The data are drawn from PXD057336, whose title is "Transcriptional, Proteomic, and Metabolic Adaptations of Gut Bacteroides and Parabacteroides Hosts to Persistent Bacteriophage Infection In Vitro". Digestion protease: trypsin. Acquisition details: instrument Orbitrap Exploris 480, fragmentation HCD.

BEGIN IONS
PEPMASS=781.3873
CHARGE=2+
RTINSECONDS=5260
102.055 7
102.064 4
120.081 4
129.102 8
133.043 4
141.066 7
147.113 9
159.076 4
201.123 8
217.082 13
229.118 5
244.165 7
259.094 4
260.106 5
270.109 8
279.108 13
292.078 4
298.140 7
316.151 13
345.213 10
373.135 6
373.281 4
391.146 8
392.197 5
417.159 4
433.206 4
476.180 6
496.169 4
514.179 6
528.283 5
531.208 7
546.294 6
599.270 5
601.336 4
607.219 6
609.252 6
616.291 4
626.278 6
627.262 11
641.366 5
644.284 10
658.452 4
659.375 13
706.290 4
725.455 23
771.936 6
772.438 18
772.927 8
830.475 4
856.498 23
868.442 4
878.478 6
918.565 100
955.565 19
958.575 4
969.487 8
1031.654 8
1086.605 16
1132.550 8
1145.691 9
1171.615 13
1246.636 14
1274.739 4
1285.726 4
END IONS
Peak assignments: y1 +K = 147.113 | y2 +P = 244.165 | y3 +T = 345.213 | y7 = 725.455 | y8 +M = 856.498 | y9 +V = 955.565 | y10 +M = 1086.605 | y11 +C(cam) = 1246.636 | b2 +TD = 217.082 | b3 +V = 316.151 | b4 +C(cam) = 476.180 | b5 +M = 607.219 | b6 +V = 706.290 | y1-H2O = 129.102 | b3-H2O = 298.140 | internal-VC(cam)M = 391.146 | imm. C(cam) = 133.043
Top candidate: TDVC(cam)MVMPIAVTPK - probable, 90%
Modifications: carbamidomethylation on C4; Precursor mass error: -7.3 ppm; Explained intensity: 33%; Observed mass: 1560.760 Da
Probably co-isolated: GTEENIPYATILIK/2 at m/z 781.43, with b2 = 159.076 | y3 = 373.281 | b4 = 417.159 | b5 = 531.208 | b6 = 644.284 | y6 = 658.452 | y8 = 918.565 | y9 = 1031.654 | y10 = 1145.691 | y11 = 1274.739